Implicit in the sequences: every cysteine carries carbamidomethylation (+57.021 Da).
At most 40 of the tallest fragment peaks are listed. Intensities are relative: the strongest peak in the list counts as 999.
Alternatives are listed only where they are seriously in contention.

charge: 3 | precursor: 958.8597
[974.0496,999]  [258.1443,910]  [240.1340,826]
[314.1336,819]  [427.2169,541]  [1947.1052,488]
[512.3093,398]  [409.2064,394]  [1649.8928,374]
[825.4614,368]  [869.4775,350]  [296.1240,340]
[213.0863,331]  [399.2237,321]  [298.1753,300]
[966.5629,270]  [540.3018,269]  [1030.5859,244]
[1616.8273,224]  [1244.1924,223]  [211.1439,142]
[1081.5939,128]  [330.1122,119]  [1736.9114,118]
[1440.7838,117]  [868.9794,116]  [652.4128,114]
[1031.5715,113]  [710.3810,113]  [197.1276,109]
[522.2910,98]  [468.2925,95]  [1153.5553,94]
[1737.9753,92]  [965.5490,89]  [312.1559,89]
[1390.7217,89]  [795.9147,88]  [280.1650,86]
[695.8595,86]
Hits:
- GISMPDTLLPISPLTEKDKADLAHALK - highly likely
Elemental formula: C128H216N32O40S; Theoretical neutral mass: 2873.5572 Da; Mass error: +0.0 ppm; Share of listed intensity explained: 74%; Measured neutral mass: 2873.557 Da
What each peak is: y4 = 468.2925, y6 = 652.4128, y9 = 966.5629, y10 = 1081.5939, y15 = 1649.8928, y15 2+ = 825.4614, y16 2+ = 868.9794, y18 = 1947.1052, y18 2+ = 974.0496, y19 2+ = 1030.5859, b3 = 258.1443, y18-NH3 2+ = 965.5490, b3-H2O = 240.1340, internal LP = 211.1439, internal PD = 213.0863, internal PIS-H2O = 280.1650, internal PDT-H2O = 296.1240, internal PIS = 298.1753, internal PDT = 314.1336, internal SPLT = 399.2237, internal PDTL = 427.2169, internal PDTLL = 540.3018

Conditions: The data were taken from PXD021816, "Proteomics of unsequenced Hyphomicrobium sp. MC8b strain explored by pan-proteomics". The origin of the sample is Hyphomicrobium sp. MC8b. Recorded for this sample: strain: MC8b; material: cells; medium: mineral minimal medium; time: exponential phase; genome: PRJEB40967. Digestion was done with trypsin. Acquisition was done on Q Exactive HF.